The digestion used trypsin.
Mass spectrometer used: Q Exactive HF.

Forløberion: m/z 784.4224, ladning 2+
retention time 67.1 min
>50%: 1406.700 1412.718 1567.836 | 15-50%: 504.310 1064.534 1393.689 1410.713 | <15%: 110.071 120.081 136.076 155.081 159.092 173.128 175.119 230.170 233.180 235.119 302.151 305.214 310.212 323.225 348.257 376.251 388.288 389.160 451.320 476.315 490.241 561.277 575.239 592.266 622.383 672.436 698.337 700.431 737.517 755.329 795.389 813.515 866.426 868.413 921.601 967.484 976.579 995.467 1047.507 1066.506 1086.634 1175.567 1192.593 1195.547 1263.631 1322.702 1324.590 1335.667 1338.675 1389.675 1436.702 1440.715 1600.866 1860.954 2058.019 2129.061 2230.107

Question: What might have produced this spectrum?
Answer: [TMTpro]-AQPVLYWC[Carbamidomethyl]AR
Certainty: 99%

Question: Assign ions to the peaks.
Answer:
136.076: immonium Y
159.092: immonium W
175.119: y1
305.214: cleaved tag
310.212: int PVL
348.257: a1
376.251: b1
389.160: y3-NH3
476.315: a2
504.310: b2
575.239: y4-NH3
592.266: y4
672.436: a4
700.431: b4
755.329: y5
813.515: b5
868.413: y6
967.484: y7
976.579: b6
1047.507: y8-NH3
1064.534: y8
1175.567: y9-NH3
1192.593: y9
1567.836: prec

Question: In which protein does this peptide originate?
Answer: Inositol 1,4,5-trisphosphate-gated calcium channel ITPR1 (Itpr1, P29994), residues 2262 to 2271.